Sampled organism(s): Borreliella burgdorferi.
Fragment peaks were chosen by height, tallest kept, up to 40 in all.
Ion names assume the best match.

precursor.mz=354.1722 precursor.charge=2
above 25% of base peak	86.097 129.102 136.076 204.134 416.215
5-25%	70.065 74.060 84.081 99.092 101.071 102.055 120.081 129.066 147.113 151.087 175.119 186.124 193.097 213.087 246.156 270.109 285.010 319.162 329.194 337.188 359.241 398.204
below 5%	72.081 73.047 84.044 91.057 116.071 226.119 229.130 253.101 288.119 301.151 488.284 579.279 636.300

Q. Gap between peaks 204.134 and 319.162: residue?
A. Gap: 115.028 | Match: asparagine (N) with deamidation | Residue mass: 115.027

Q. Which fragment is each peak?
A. immonium P = 70.065 | immonium K-NH3 = 84.081 | a2+ = 101.071 | b2+ = 129.066 | y1-H2O+ = 129.102 | immonium Y = 136.076 | y1+ = 147.113 | y2-H2O+ = 186.124 | y2+ = 204.134 | int. PN[Deamidated] = 213.087 | int. PN[Deamidated]G = 270.109 | y3-H2O+ = 301.151 | y3+ = 319.162 | y4-H2O+ = 398.204 | y4+ = 416.215 | y5+ = 579.279 | y6+ = 636.300

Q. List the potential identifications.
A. AGYPN[Deamidated]GK
Probability: 99%

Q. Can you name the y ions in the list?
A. y1, y2, y3, y4, y5 and y6.

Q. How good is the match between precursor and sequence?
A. Taking 354.1716 as the calculated m/z, the error equals +1.8 ppm.